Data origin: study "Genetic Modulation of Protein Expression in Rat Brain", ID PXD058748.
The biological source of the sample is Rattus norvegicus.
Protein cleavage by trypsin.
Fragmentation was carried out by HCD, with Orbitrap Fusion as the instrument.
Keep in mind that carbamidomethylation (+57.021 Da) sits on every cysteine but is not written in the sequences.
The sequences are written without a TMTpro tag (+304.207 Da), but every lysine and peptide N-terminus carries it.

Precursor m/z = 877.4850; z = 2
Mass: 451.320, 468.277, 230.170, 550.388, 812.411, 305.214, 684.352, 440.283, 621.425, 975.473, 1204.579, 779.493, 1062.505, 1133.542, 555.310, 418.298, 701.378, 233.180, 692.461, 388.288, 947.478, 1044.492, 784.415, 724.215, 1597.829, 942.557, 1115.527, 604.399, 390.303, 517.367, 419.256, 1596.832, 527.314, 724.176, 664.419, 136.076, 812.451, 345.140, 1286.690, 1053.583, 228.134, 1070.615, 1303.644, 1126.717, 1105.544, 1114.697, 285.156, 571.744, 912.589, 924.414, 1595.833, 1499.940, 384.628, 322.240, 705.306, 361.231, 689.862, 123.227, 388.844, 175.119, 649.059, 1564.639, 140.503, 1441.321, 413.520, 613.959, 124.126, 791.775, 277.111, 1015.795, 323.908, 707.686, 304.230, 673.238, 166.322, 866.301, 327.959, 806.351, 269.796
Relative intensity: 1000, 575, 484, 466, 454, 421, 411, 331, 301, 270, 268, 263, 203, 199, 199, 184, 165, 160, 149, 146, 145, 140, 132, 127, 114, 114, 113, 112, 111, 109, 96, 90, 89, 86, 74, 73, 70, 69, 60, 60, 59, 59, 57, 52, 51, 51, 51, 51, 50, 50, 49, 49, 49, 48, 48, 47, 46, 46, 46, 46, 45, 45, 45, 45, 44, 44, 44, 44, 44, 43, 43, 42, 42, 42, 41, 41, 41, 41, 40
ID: YSEQYSAAVK
Certainty: 99%
Close rivals: none
Molecular formula: C67[13C]14H126N14[15N]4O24
Calculated monoisotopic mass: 1752.9543 Da
Mass error: +0.6 ppm
Explained intensity: 65%
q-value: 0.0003
From protein: Dystonin (Dst, A0A8I5ZQD4)
Protein positions: 1531-1540
Observed mass: 1752.955 Da
Order taken from the database: none
Labelled peaks: immonium Y at 136.08, intact tag at 305.21, int SEQ at 345.14, a(1) at 440.28, y(1) at 451.32, b(1) at 468.28, a(2) at 527.31, y(2) at 550.39, b(2) at 555.31, y(3)-NH3 at 604.40, y(3) at 621.43, b(3) at 684.35, y(4) at 692.46, y(5) at 779.49, a(4) at 784.42, b(4) at 812.41, y(6) at 942.56, a(5) at 947.48, b(5) at 975.47, b(6)-H2O at 1044.49, y(7)-NH3 at 1053.58, b(6) at 1062.51, y(7) at 1070.62, a(7) at 1105.54, b(7)-H2O at 1115.53, b(7) at 1133.54, b(8) at 1204.58, y(9) at 1286.69, b(9) at 1303.64